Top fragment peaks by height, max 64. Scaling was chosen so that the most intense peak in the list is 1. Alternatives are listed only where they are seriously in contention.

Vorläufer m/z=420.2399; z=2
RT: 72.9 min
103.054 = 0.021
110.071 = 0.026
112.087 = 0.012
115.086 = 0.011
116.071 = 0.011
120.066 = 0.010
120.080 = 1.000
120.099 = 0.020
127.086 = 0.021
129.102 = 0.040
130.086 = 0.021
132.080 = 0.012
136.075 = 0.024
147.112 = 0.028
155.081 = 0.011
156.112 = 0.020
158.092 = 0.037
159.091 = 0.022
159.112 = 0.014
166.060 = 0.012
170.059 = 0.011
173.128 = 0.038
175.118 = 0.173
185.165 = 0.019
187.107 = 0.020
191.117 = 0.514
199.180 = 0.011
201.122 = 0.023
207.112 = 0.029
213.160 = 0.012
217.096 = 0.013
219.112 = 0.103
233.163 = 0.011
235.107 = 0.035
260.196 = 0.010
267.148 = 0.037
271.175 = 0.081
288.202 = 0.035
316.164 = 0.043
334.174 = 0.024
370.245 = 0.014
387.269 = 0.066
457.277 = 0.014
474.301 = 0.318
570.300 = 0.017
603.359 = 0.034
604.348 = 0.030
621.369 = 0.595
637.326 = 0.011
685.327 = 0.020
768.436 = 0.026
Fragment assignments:
ion	m/z
y1+	175.12
y2+	288.20
y3+	387.27
y4+	474.30
y5+	621.37
y6+	768.44
b2+	219.11
y1-NH3+	158.09
y2-NH3+	271.18
y3-NH3+	370.25
y4-NH3+	457.28
y5-H2O+	603.36
y5-NH3+	604.35
a2+	191.12
int. SV-CO	159.11
int. VL-CO	185.17
int. SV	187.11
int. FS-CO	207.11
int. VL	213.16
int. FS-H2O	217.10
int. FS	235.11
int. FSV-H2O	316.16
int. FSV	334.17
imm(R-NH3)	112.09
imm(F)	120.08
Match: AFFSVLR, probability 99%
PTMs: none | Theoretical neutral mass: 838.4701 Da | Matched intensity: 87% | Bond coverage: 6 of 6 | Protein match: Indoleamine 2,3-dioxygenase 1 (IDO1, P14902) | Position in protein: 225-231 | Taxon: Homo sapiens

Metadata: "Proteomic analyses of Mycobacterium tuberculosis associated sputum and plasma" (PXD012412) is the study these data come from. Species listed for the study: Mycobacterium tuberculosis and Homo sapiens. The proteins underwent trypsin digestion. The mass spectrometer used was Q Exactive, with HCD as the fragmentation method.